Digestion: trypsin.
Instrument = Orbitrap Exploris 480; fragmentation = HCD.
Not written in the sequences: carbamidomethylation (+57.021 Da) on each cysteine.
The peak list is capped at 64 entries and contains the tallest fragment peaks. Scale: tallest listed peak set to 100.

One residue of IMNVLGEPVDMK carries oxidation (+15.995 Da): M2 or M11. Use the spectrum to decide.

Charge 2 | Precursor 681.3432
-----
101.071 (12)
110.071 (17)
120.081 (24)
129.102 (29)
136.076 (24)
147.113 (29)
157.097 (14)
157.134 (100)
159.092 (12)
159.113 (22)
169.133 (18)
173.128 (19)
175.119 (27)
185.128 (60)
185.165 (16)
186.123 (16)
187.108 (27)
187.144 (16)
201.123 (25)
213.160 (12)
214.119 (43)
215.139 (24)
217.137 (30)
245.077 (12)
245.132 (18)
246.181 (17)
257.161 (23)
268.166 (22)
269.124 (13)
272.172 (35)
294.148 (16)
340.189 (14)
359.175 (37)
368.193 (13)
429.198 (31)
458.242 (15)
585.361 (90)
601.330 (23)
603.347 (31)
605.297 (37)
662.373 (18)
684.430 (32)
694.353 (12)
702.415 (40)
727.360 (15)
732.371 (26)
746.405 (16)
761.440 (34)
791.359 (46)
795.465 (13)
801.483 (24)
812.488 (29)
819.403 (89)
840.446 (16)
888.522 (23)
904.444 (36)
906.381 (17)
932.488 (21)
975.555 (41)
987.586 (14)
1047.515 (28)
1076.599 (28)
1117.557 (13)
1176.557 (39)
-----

Site = M11; peptide = IMNVLGEPVDM(ox)K. Judged by b3 at 359.175, y5 at 605.297 and y7 at 791.359, the fit is to M11 and not to M2.

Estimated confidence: 99%
Marked peaks: 129.10 (y1-H2O); 147.11 (y1); 217.14 (a2); 245.13 (b2); 294.15 (y2); 359.18 (b3); 458.24 (b4); 605.30 (y5); 727.36 (y7-CH4SO); 791.36 (y7); 840.45 (y8-CH4SO); 904.44 (y8); 1117.56 (y10)